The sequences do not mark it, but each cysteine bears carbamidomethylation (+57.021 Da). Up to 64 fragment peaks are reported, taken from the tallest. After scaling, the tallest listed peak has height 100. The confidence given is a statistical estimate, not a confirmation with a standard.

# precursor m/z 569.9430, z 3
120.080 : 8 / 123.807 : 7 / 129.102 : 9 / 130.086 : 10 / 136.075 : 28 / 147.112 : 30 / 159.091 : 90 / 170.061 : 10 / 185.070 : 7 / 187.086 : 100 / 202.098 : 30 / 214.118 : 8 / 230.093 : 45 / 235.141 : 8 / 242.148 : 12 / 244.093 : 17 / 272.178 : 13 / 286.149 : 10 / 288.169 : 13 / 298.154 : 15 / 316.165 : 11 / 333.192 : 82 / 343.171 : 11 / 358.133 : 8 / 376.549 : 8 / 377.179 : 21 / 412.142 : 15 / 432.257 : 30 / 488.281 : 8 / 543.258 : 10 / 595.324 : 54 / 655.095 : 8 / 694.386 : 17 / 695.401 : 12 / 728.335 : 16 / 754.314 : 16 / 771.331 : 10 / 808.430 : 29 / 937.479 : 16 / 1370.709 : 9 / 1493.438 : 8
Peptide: (carb)-WLQDNAENVYVWK (75%)
Neutral mass: 1706.807 Da
Matched peaks: 147.112 -> y1, 333.192 -> y2, 432.257 -> y3, 595.324 -> y4, 694.386 -> y5, 808.430 -> y6, 937.479 -> y7, 230.093 -> b1, 343.171 -> b2, 771.331 -> b6, 129.102 -> y1-H2O, 130.086 -> y1-NH3, 316.165 -> y2-NH3, 754.314 -> b6-NH3, 202.098 -> a1, 214.118 -> int. NV, 242.148 -> int. LQ, 244.093 -> int. QD, 358.133 -> int. QDN, 377.179 -> int. NVY, 136.075 -> immonium Y, 159.091 -> immonium W

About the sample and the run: The sample was prepared from Homo sapiens. Sample details: material: L-PRF conditioned medium; extract: conditioned medium, 3 kDa ultrafiltration. The enzyme used for digestion was trypsin. Mass spectrometer LTQ Orbitrap Elite, fragmentation HCD.